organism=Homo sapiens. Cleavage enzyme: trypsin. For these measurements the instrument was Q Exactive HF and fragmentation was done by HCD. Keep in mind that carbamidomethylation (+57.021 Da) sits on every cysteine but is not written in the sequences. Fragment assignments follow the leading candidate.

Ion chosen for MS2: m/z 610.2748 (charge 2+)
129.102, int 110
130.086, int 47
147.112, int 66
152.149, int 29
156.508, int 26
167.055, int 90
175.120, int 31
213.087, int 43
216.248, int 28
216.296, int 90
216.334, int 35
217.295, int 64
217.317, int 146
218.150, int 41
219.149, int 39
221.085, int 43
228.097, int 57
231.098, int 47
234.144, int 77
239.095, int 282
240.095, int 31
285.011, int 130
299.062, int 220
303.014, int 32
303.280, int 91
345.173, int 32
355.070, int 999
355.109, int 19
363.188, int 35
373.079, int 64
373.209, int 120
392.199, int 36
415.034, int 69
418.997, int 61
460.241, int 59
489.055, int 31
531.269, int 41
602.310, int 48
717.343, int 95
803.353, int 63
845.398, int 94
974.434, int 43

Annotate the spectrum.
mz,ion
147.11,y1
373.21,y3
460.24,y4
531.27,y5
602.31,y6
717.34,y7
845.40,y8
974.43,y9
129.10,y1-H2O
130.09,y1-NH3
228.10,b3-H2O

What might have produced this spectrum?
GSTEQDAASPEK [99%]